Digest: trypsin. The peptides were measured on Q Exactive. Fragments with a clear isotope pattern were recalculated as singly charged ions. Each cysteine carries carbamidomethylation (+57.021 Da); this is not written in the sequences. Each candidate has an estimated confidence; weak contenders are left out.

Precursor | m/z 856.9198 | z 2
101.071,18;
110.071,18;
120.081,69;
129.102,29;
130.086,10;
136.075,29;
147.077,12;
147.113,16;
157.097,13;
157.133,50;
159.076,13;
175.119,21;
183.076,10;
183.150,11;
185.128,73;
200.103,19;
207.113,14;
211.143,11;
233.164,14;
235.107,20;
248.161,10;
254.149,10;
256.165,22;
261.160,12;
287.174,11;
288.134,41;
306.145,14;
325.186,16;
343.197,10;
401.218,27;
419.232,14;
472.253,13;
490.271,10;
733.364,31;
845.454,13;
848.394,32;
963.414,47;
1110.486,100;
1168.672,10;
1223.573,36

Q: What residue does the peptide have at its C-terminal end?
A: Arginine, written R.

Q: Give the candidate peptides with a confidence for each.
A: ALASFLFDDENAMIR (99%)

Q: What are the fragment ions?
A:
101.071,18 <unknown>;
110.071,18 <unknown>;
120.081,69 <imm. F>;
129.102,29 <unknown>;
130.086,10 <unknown>;
136.075,29 <unknown>;
147.077,12 <unknown>;
147.113,16 <unknown>;
157.097,13 <unknown>;
157.133,50 <a2+>;
159.076,13 <int(AS)>;
175.119,21 <y1+>;
183.076,10 <unknown>;
183.150,11 <unknown>;
185.128,73 <b2+>;
200.103,19 <unknown>;
207.113,14 <int(SF-CO)>;
211.143,11 <unknown>;
233.164,14 <int(FL-CO)>;
235.107,20 <int(SF)>;
248.161,10 <unknown>;
254.149,10 <unknown>;
256.165,22 <b3+>;
261.160,12 <int(FL)>;
287.174,11 <unknown>;
288.134,41 <int(ASF-H2O)>;
306.145,14 <int(ASF)>;
325.186,16 <b4-H2O+>;
343.197,10 <b4+>;
401.218,27 <unknown>;
419.232,14 <unknown>;
472.253,13 <b5-H2O+>;
490.271,10 <unknown>;
733.364,31 <y6+>;
845.454,13 <unknown>;
848.394,32 <y7+>;
963.414,47 <y8+>;
1110.486,100 <y9+>;
1168.672,10 <unknown>;
1223.573,36 <unknown>

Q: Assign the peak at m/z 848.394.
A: The m/z 848.394 peak is y7+, meaning the last 7 residues (DENAMIR), charge 1+.

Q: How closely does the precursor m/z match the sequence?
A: The m/z calculates to 856.9193, so the error is +0.6 ppm.

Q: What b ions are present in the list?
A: b2, b3 and b4.